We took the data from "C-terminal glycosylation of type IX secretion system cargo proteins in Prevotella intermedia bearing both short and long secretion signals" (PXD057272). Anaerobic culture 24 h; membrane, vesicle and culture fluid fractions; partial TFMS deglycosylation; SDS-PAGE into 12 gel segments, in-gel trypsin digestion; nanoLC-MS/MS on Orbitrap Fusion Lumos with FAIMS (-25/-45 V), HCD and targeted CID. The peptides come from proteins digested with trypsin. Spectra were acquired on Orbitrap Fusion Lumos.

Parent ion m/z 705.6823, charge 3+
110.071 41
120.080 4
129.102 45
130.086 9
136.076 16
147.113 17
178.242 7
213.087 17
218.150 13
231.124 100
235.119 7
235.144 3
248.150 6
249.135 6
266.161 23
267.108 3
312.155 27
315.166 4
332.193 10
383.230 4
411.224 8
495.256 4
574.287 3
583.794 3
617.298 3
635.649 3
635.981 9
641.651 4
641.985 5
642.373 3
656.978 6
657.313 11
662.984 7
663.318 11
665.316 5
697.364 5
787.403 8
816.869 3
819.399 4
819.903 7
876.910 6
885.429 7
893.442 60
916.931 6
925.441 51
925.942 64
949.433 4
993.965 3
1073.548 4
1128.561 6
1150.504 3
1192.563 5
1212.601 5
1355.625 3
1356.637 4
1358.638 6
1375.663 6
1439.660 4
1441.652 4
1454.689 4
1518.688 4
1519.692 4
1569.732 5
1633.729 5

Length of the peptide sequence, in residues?
Number of residues: 17.

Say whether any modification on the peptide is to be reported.
Yes, modified as follows: oxidation on M11.

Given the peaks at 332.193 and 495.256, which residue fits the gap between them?
The gap equals 163.063 and corresponds to tyrosine (Y), which has a residue mass of 163.063.

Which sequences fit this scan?
#1 KHPDVVYSLRM[Oxidation]DYYNAK | 99%

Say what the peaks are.
147.113	y1
218.150	y2
332.193	y3
495.256	y4
1439.660	y11
819.399	y13++
876.910	y14++
925.441	y15++
617.298	y15+++
993.965	y16++
662.984	y16+++
266.161	b2
129.102	y1-H2O
130.086	y1-NH3
315.166	y3-NH3
1212.601	y10-CH4SO
1375.663	y11-CH4SO
787.403	y13-CH4SO++
893.442	y15-CH4SO++
916.931	y15-NH3++
248.150	b2-H2O
249.135	b2-NH3
312.155	int PDV
411.224	int PDVV
574.287	int PDVVY
110.071	imm(H)
136.076	imm(Y)
663.318	y16+++ 13C
819.903	y13++ 13C
925.942	y15++ 13C